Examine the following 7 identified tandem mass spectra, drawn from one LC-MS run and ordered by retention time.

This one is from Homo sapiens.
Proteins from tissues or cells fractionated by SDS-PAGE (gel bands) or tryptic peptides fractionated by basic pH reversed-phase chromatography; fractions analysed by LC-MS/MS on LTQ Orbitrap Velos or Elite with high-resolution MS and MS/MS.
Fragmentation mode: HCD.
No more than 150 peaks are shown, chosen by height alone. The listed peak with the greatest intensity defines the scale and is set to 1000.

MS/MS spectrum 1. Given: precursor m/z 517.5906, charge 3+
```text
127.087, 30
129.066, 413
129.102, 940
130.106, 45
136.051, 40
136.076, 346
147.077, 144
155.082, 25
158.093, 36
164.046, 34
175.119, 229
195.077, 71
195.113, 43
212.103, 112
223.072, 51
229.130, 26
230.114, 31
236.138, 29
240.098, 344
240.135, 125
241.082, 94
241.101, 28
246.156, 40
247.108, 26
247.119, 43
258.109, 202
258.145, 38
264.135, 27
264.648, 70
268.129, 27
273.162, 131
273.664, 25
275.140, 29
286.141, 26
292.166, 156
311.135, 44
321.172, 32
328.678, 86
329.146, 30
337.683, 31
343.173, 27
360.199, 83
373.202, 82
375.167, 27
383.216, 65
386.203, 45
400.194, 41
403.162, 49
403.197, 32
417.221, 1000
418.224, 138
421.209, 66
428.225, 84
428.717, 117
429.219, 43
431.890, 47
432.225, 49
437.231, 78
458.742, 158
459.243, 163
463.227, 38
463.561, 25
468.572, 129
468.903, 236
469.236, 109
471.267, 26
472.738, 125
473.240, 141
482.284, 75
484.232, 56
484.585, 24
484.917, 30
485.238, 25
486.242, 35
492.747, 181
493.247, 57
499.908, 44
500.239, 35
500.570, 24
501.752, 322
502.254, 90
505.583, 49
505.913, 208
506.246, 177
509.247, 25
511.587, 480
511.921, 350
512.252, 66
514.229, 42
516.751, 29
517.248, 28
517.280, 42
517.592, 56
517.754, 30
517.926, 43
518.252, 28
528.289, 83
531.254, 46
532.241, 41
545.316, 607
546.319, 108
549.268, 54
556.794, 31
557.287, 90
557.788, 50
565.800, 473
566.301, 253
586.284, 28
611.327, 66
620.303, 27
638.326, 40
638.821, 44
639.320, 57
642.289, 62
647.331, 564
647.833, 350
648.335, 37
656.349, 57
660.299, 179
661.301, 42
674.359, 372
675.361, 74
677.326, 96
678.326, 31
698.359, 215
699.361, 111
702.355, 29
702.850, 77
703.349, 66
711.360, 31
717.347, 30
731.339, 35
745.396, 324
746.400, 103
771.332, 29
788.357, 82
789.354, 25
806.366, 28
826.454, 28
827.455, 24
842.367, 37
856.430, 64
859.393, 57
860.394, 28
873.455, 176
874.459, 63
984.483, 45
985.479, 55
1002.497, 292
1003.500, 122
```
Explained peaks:
175.119: y1 +R
246.156: y2 +A
360.199: y3 +N
417.221: y4 +G
545.316: y5 +K
273.162: y5++
674.359: y6 +E
337.683: y6++
745.396: y7 +A
373.202: y7++
873.455: y8 +Q
437.231: y8++
1002.497: y9 +E
501.752: y9++
565.800: y10++ +K
647.331: y11++ +Y
431.890: y11+++
711.360: y12++ +Q
258.109: b2 +EQ
549.268: b4 +YK
275.140: b4++
806.366: b6 +EQ
158.093: y1-NH3
229.130: y2-NH3
343.173: y3-NH3
400.194: y4-NH3
528.289: y5-NH3
264.648: y5-NH3++
656.349: y6-H2O
328.678: y6-H2O++
856.430: y8-NH3
428.225: y8-H2O++
428.717: y8-NH3++
984.483: y9-H2O
985.479: y9-NH3
492.747: y9-H2O++
556.794: y10-H2O++
557.287: y10-NH3++
638.326: y11-H2O++
638.821: y11-NH3++
702.355: y12-H2O++
702.850: y12-NH3++
240.098: b2-H2O
241.082: b2-NH3
403.162: b3-H2O
531.254: b4-H2O
532.241: b4-NH3
660.299: b5-H2O
788.357: b6-H2O
859.393: b7-H2O
230.114: a2
511.587: precursor-H2O+++
517.592: precursor+++
240.135: int(KE-H2O)
258.145: int(KE)
292.166: int(YK)
311.135: int(EQA-H2O)
329.146: int(EQA)
386.203: int(KEQ)
403.197: int(YKE-H2O)
421.209: int(YKE)
136.076: imm Y
241.101: b2-H2O isotope
273.664: y5++ isotope
418.224: y4 isotope
429.219: y8-NH3++ isotope
432.225: y11+++ isotope
493.247: y9-H2O++ isotope
502.254: y9++ isotope
511.921: precursor-H2O+++ isotope
512.252: precursor-H2O+++ 2nd isotope
517.926: precursor+++ isotope
546.319: y5 isotope
557.788: y10-NH3++ isotope
566.301: y10++ isotope
639.320: y11-NH3++ isotope
647.833: y11++ isotope
648.335: y11++ 2nd isotope
661.301: b5-H2O isotope
675.361: y6 isotope
703.349: y12-NH3++ isotope
746.400: y7 isotope
789.354: b6-H2O isotope
860.394: b7-H2O isotope
874.459: y8 isotope
1003.500: y9 isotope
Hits: {"EQYKEQAEKGNAR": "almost certain"}
Intensity explained: 68%
Species: Homo sapiens
Measured neutral mass: 1549.750 Da

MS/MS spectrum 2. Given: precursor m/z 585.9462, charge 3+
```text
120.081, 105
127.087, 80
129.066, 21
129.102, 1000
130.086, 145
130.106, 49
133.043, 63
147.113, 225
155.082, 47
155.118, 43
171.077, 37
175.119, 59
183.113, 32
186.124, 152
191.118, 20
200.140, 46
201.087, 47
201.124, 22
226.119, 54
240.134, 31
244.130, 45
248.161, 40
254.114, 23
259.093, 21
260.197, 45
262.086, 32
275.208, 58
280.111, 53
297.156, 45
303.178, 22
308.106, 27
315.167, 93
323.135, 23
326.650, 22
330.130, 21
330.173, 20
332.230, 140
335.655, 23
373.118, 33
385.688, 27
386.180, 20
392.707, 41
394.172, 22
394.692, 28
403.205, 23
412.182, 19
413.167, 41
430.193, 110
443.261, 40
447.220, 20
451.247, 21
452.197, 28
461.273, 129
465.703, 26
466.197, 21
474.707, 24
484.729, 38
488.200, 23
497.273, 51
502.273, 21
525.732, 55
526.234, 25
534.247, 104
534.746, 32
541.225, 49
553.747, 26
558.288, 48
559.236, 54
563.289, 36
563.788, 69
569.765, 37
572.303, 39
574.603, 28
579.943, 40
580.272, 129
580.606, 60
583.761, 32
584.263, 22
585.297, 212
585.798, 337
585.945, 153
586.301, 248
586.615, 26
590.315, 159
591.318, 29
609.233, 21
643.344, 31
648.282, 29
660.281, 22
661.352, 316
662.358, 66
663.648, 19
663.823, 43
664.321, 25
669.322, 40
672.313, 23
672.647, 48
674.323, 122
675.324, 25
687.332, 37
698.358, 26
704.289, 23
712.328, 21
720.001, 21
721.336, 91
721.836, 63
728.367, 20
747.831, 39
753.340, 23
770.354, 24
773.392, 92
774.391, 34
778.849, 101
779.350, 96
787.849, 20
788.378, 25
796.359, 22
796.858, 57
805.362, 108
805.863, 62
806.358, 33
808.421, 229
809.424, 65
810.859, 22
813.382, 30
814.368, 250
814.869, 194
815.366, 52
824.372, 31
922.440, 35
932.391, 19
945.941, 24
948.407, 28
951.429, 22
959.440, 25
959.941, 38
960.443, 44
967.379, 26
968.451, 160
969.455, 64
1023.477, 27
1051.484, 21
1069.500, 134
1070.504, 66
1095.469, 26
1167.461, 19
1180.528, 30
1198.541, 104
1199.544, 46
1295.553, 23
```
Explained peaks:
147.113: y1 +K
275.208: y2 +K
332.230: y3 +G
461.273: y4 +E
590.315: y5 +E
661.352: y6 +A
808.421: y7 +F
968.451: y8 +C[Carbamidomethyl]
484.729: y8++
1069.500: y9 +T
1198.541: y10 +E
663.823: y11++ +K
721.336: y12++ +D
778.849: y13++ +D
814.368: y14++ +A
200.140: b2 +KA
315.167: b3 +D
430.193: b4 +D
558.288: b5 +K
687.332: b6 +E
788.378: b7 +T
394.692: b7++
948.407: b8 +C[Carbamidomethyl]
474.707: b8++
1095.469: b9 +F
583.761: b10++ +A
1295.553: b11 +E
648.282: b11++
805.362: b14++ +EGK
129.102: y1-H2O
130.086: y1-NH3
443.261: y4-H2O
572.303: y5-H2O
643.344: y6-H2O
951.429: y8-NH3
1051.484: y9-H2O
1180.528: y10-H2O
712.328: y12-H2O++
183.113: b2-NH3
297.156: b3-H2O
412.182: b4-H2O
413.167: b4-NH3
669.322: b6-H2O
335.655: b6-NH3++
385.688: b7-H2O++
386.180: b7-NH3++
465.703: b8-H2O++
466.197: b8-NH3++
704.289: b12-NH3++
796.359: b14-H2O++
579.943: precursor-H2O+++
580.272: precursor-NH3+++
585.945: precursor+++
186.124: int(GK)
201.087: int(AE)
244.130: int(DK)
259.093: int(EE)
262.086: int(TC[Carbamidomethyl])
280.111: int(C[Carbamidomethyl]F-CO)
308.106: int(C[Carbamidomethyl]F)
330.130: int(AEE)
488.200: int(DDKE)
120.081: imm F
133.043: imm C(cam)
130.106: y1-H2O isotope
580.606: precursor-NH3+++ isotope
584.263: b10++ isotope
591.318: y5 isotope
662.358: y6 isotope
664.321: y11++ isotope
721.836: y12++ isotope
779.350: y13++ isotope
805.863: b14++ isotope
806.358: b14++ 2nd isotope
809.424: y7 isotope
814.869: y14++ isotope
815.366: y14++ 2nd isotope
969.455: y8 isotope
1070.504: y9 isotope
1199.544: y10 isotope
Hits: {"KADDKETC[Carbamidomethyl]FAEEGKK": "almost certain"}
Intensity explained: 67%
Species: Homo sapiens
Measured neutral mass: 1754.817 Da

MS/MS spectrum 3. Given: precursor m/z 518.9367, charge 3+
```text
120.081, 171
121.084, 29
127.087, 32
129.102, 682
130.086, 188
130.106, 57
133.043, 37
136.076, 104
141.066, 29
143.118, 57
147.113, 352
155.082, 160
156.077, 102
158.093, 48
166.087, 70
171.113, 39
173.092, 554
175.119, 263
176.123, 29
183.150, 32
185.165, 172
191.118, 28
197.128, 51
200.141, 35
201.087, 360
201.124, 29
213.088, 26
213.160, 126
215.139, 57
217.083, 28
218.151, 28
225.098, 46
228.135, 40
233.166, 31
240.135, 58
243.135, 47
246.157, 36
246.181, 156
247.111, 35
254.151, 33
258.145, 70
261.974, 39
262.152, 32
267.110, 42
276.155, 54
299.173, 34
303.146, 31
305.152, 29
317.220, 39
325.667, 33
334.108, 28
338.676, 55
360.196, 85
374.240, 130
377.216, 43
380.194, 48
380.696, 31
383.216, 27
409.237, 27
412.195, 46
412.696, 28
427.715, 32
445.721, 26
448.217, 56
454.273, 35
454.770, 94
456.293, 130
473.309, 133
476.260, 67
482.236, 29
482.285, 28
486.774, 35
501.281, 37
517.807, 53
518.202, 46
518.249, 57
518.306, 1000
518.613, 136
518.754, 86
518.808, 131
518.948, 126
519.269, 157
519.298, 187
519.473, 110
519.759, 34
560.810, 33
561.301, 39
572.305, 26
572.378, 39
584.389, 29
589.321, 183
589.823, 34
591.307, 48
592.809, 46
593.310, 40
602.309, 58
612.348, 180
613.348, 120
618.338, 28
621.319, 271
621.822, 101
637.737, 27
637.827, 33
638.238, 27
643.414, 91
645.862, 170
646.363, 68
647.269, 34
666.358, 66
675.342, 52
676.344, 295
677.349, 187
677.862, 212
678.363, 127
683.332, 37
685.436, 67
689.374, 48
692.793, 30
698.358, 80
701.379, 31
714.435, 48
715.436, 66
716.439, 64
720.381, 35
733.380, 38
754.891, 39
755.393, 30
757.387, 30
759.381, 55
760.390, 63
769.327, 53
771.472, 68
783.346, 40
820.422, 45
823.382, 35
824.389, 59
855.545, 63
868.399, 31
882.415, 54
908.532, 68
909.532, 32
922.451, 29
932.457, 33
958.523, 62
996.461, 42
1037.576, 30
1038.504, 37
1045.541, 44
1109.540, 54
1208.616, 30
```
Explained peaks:
147.113: y1 +K
246.181: y2 +V
317.220: y3 +A
374.240: y4 +G
473.309: y5 +V
572.378: y6 +V
643.414: y7 +A
771.472: y8 +Q
908.532: y9 +H
454.770: y9++
1037.576: y10 +E
592.809: y11++ +M[Oxidation]
621.319: y12++ +G
677.862: y13++ +L
201.087: b2 +AE
647.269: b6
129.102: y1-H2O
130.086: y1-NH3
560.810: y11-CH4SO++
589.321: y12-CH4SO++
645.862: y13-CH4SO++
733.380: y14-H2O++
173.092: a2
228.135: int(VGA)
299.173: int(QAV)
334.108: int(GM[Oxidation]E)
130.106: y1-H2O isotope
589.823: y12-CH4SO++ isotope
593.310: y11++ isotope
621.822: y12++ isotope
646.363: y13-CH4SO++ isotope
678.363: y13++ isotope
909.532: y9 isotope
Hits: {"AELGM[Oxidation]EHQAVVGAVK": "almost certain"}
Intensity explained: 36%
Species: Homo sapiens
Measured neutral mass: 1553.788 Da

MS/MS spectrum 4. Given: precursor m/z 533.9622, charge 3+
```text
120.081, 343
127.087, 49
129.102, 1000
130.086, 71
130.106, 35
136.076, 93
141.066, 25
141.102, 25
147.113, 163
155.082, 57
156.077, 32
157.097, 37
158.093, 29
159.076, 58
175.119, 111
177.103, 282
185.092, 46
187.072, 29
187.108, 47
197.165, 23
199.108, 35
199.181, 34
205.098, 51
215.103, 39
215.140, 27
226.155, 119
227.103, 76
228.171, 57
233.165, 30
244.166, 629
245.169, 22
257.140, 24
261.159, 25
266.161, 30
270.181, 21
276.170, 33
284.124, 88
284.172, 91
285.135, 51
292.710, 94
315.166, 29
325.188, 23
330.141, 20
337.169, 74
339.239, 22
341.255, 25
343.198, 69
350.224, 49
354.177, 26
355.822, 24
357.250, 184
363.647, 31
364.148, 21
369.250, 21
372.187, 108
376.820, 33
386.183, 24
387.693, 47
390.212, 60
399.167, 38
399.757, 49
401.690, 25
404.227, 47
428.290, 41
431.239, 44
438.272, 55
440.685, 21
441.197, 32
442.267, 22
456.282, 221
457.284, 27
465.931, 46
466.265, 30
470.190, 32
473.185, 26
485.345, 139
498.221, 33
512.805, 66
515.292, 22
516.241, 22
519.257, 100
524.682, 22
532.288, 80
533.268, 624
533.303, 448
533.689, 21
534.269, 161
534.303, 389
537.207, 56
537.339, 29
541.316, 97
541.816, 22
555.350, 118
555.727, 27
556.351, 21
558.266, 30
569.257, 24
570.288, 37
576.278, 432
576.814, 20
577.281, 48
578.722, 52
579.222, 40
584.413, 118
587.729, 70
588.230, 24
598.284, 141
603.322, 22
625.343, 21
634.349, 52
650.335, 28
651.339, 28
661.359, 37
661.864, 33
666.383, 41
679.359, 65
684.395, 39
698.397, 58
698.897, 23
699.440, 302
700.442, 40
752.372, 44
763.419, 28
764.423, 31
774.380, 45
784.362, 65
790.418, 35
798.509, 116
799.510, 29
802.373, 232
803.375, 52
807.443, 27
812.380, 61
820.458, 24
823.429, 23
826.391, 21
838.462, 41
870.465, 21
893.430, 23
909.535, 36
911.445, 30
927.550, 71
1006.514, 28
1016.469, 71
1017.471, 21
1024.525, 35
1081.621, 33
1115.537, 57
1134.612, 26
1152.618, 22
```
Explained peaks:
147.113: y1 +K
244.166: y2 +P
357.250: y3 +L
485.345: y4 +K
584.413: y5 +V
292.710: y5++
699.440: y6 +D
350.224: y6++
798.509: y7 +V
399.757: y7++
927.550: y8 +E
512.805: y9++ +P
1081.621: y10 +G
541.316: y10++
634.349: y12++ +GE
698.397: y13++ +K
465.931: y13+++
205.098: b2 +GF
390.212: b4 +KG
519.257: b5 +E
576.278: b6 +G
337.169: b7++ +P
802.373: b8 +E
401.690: b8++
1016.469: b10 +VD
1115.537: b11 +V
129.102: y1-H2O
130.086: y1-NH3
226.155: y2-H2O
339.239: y3-H2O
909.535: y8-H2O
625.343: y12-H2O++
763.419: y14-NH3++
158.093: b3-H2O++
784.362: b8-H2O
177.103: a2
774.380: a8
127.087: int(GP-CO)
155.082: int(GP)
159.076: int(GE-CO)
187.072: int(GE)
187.108: int(VD-CO)
199.108: int(PE-CO)
215.103: int(VD)
227.103: int(PE)
228.171: int(VK)
276.170: int(FK)
284.124: int(EGP)
315.166: int(KGE)
341.255: int(VKL)
343.198: int(DVK)
372.187: int(KGEG)
441.197: int(PEVD)
442.267: int(VDVK)
456.282: int(DVKL)
120.081: imm F
130.106: y1-H2O isotope
245.169: y2 isotope
457.284: int(DVKL) isotope
466.265: y13+++ isotope
541.816: y10++ isotope
577.281: b6 isotope
698.897: y13++ isotope
700.442: y6 isotope
799.510: y7 isotope
803.375: b8 isotope
1017.471: b10 isotope
Hits: {"GFKGEGPEVDVKLPK": "almost certain"}
Intensity explained: 60%
Species: Homo sapiens
Measured neutral mass: 1598.865 Da

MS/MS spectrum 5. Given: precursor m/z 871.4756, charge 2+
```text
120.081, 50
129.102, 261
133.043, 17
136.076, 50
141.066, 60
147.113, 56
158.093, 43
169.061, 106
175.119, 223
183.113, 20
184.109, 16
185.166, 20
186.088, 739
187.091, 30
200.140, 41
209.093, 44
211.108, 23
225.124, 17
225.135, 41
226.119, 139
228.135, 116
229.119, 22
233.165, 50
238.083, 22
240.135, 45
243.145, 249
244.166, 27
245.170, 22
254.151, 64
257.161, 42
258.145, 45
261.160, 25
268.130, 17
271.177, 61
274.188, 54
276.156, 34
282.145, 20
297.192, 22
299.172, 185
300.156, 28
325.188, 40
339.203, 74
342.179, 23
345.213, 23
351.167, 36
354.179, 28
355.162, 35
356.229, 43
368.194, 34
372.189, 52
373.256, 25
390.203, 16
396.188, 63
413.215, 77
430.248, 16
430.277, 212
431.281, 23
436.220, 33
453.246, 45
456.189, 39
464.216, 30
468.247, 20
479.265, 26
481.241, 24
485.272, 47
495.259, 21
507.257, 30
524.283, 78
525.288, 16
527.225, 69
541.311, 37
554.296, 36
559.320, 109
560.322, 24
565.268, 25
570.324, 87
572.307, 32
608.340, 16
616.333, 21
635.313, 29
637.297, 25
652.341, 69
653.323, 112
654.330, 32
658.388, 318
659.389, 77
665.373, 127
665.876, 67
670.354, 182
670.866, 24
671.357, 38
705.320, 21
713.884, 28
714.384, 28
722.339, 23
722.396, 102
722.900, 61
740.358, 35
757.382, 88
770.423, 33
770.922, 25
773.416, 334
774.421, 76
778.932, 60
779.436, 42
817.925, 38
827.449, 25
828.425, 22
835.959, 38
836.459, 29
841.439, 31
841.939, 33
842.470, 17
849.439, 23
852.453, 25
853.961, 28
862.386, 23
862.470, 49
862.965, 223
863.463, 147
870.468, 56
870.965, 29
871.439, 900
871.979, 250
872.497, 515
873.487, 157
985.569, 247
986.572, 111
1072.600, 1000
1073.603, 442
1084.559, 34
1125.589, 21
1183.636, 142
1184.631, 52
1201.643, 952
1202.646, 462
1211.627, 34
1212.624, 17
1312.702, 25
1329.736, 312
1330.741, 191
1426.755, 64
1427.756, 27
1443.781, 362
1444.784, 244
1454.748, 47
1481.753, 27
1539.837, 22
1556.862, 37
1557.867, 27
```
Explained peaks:
175.119: y1 +R
274.188: y2 +V
373.256: y3 +V
430.277: y4 +G
559.320: y5 +E
658.388: y6 +V
773.416: y7 +D
985.569: y9 +IV
1072.600: y10 +S
1201.643: y11 +E
1329.736: y12 +K
665.373: y12++
1443.781: y13 +N
722.396: y13++
1556.862: y14 +I
778.932: y14++
835.959: y15++ +N
186.088: b2 +AN
299.172: b3 +I
413.215: b4 +N
541.311: b5 +K
670.354: b6 +E
757.382: b7 +S
485.272: b9++ +IV
1084.559: b10 +D
1183.636: b11 +V
257.161: y2-NH3
356.229: y3-NH3
1312.702: y12-NH3
1426.755: y13-NH3
713.884: y13-NH3++
1539.837: y14-NH3
770.423: y14-NH3++
827.449: y15-NH3++
169.061: b2-NH3
282.145: b3-NH3
396.188: b4-NH3
524.283: b5-NH3
652.341: b6-H2O
653.323: b6-NH3
740.358: b7-NH3
852.453: b8-H2O
158.093: a2
271.177: a3
862.470: precursor-H2O++
862.965: precursor-NH3++
200.140: int(NI-CO)
211.108: int(VE-H2O)
228.135: int(NI)
229.119: int(VE)
240.135: int(KE-H2O)
243.145: int(NK)
258.145: int(KE)
342.179: int(NIN)
354.179: int(NKE-H2O)
372.189: int(NKE)
187.091: b2 isotope
431.281: y4 isotope
525.288: b5-NH3 isotope
560.322: y5 isotope
654.330: b6-NH3 isotope
659.389: y6 isotope
665.876: y12++ isotope
671.357: b6 isotope
714.384: y13-NH3++ isotope
722.900: y13++ isotope
770.922: y14-NH3++ isotope
774.421: y7 isotope
779.436: y14++ isotope
836.459: y15++ isotope
863.463: precursor-NH3++ isotope
986.572: y9 isotope
1073.603: y10 isotope
1184.631: b11 isotope
1202.646: y11 isotope
1330.741: y12 isotope
1427.756: y13-NH3 isotope
1444.784: y13 isotope
1557.867: y14 isotope
Hits: {"ANINKESIVDVEGVVR": "almost certain"}
Intensity explained: 70%
Species: Homo sapiens
Measured neutral mass: 1740.937 Da

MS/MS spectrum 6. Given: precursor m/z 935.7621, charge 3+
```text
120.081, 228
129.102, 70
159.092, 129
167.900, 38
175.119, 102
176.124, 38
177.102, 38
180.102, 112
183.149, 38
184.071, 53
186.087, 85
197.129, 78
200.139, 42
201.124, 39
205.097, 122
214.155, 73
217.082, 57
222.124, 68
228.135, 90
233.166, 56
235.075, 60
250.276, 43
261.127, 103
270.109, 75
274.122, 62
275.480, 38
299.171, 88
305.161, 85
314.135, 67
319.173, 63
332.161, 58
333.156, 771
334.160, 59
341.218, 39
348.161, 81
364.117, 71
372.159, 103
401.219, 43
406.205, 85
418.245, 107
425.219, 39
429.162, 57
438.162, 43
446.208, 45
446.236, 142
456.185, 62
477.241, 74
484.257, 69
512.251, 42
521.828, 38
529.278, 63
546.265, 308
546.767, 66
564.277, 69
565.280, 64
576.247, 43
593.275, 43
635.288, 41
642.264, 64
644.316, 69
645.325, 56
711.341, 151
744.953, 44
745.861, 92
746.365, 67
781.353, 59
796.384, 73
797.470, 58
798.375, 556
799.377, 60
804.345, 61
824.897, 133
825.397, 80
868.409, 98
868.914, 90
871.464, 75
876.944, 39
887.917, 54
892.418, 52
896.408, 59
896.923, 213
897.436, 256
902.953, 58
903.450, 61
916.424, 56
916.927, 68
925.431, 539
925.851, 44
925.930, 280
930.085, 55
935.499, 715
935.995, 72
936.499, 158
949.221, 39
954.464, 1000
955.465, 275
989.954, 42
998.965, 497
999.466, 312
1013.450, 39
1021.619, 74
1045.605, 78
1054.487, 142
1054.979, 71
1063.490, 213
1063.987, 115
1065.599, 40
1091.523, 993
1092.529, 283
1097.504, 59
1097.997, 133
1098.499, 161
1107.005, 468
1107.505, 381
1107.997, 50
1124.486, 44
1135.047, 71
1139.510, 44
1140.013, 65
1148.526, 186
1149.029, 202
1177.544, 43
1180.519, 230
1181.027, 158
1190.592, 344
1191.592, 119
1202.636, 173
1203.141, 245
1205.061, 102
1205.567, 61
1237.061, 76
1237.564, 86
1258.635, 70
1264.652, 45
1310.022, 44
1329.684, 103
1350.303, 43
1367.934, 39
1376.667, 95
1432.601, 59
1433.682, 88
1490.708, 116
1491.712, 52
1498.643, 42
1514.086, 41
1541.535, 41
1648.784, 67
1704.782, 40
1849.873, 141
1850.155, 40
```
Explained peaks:
175.119: y1 +R
319.173: y3 +GS
406.205: y4 +S
477.241: y5 +A
564.277: y6 +S
711.341: y7 +F
798.375: y8 +S
897.436: y9 +V
954.464: y10 +G
1091.523: y11 +H
546.265: y11++
1190.592: y12 +V
1376.667: y13 +W
1433.682: y14 +G
1490.708: y15 +G
745.861: y15++
796.384: y16++ +T
1648.784: y17 +G
824.897: y17++
868.409: y18++ +S
896.923: y19++ +G
1849.873: y20 +G
925.431: y20++
998.965: y21++ +F
1063.490: y22++ +E
1107.005: y23++ +S
1180.519: y24++ +M[Oxidation]
1237.061: y25++ +L
205.097: b2 +FG
333.156: b3 +Q
446.236: b4 +L
593.275: b5 +M[Oxidation]
1013.450: b9
781.353: y8-NH3
887.917: y19-H2O++
916.424: y20-H2O++
989.954: y21-H2O++
1054.487: y22-H2O++
1097.997: y23-H2O++
1148.526: y24-CH4SO++
1205.061: y25-CH4SO++
529.278: b5-CH4SO
576.247: b5-NH3
892.418: b8-CH4SO
177.102: a2
305.161: a3
418.245: a4
565.280: a5
930.085: precursor-NH3+++
186.087: int(GQ)
217.082: int(SE)
235.075: int(M[Oxidation]S)
261.127: int(LM[Oxidation])
299.171: int(GQL)
348.161: int(LM[Oxidation]S)
364.117: int(M[Oxidation]SE)
446.208: int(GQLM[Oxidation])
120.081: imm F
159.092: imm W
334.160: b3 isotope
546.767: y11++ isotope
746.365: y15++ isotope
799.377: y8 isotope
825.397: y17++ isotope
868.914: y18++ isotope
916.927: y20-H2O++ isotope
925.930: y20++ isotope
955.465: y10 isotope
999.466: y21++ isotope
1063.987: y22++ isotope
1092.529: y11 isotope
1098.499: y23-H2O++ isotope
1107.505: y23++ isotope
1149.029: y24-CH4SO++ isotope
1181.027: y24++ isotope
1191.592: y12 isotope
1205.567: y25-CH4SO++ isotope
1237.564: y25++ isotope
1491.712: y15 isotope
Hits: {"FGQLM[Oxidation]SEFGGSGTGGWVHGVSFSASGSR": "almost certain"}
Intensity explained: 73%
Species: Homo sapiens
Measured neutral mass: 2804.264 Da

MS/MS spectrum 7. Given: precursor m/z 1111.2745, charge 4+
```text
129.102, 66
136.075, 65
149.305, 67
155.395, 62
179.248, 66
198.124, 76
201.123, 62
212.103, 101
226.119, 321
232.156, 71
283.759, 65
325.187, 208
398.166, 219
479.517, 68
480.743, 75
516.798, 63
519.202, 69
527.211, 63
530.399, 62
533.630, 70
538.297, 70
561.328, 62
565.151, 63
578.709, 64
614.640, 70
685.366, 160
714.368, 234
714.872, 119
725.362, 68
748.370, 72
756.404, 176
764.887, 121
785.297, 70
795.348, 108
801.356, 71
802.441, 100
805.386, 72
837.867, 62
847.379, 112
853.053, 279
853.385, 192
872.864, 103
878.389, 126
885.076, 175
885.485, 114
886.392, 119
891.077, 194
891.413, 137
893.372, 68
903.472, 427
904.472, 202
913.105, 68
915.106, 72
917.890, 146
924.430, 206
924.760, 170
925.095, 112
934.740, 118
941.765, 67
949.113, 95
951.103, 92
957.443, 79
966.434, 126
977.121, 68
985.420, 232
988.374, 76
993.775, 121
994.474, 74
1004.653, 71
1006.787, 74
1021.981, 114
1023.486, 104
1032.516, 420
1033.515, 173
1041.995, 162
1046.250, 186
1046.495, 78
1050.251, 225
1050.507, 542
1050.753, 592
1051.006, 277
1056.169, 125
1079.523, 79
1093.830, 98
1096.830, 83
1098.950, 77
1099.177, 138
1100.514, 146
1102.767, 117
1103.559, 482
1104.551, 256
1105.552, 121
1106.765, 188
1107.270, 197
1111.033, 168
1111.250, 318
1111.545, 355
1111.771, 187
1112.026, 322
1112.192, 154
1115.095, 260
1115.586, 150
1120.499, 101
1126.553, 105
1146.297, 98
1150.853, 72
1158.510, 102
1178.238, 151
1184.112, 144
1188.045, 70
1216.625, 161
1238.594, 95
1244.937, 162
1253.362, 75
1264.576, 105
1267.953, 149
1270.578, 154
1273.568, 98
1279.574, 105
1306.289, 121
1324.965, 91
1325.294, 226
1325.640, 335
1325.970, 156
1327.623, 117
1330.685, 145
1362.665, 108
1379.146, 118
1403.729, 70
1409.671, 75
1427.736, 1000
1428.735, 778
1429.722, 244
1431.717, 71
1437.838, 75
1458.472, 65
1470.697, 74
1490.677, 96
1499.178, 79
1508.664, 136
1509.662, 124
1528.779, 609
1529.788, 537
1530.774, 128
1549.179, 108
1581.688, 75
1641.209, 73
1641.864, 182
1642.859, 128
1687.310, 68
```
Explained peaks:
538.297: y4
685.366: y5 +F
756.404: y6 +A
903.472: y7 +F
1032.516: y8 +E
1103.559: y9 +A
1216.625: y10 +L
1330.685: y11 +N
1427.736: y12 +P
714.368: y12++
1528.779: y13 +T
764.887: y13++
1641.864: y14 +I
885.485: y15++ +K
1115.095: y19++
1362.665: y23++
1324.965: y35+++
1050.251: y37++++ +PQ
527.211: b5
1581.688: b15
1098.950: b20-NH3++
1499.178: b27-H2O++
1106.765: precursor-H2O++++
325.187: int(PNL)
398.166: int(DPQG)
136.075: imm Y
714.872: y12++ isotope
904.472: y7 isotope
1033.515: y8 isotope
1050.507: y37++++ isotope
1050.753: y37++++ 2nd isotope
1051.006: y37++++ 3rd isotope
1325.294: y35+++ isotope
1325.640: y35+++ 2nd isotope
1325.970: y35+++ 3rd isotope
1428.735: y12 isotope
1529.788: y13 isotope
1642.859: y14 isotope
Hits: {"EDPQGDAAQKTDTSHHDQDHPTFNKITPNLAEFAFSLYR": "highly likely"}
Intensity explained: 43%
Species: Homo sapiens
Measured neutral mass: 4441.069 Da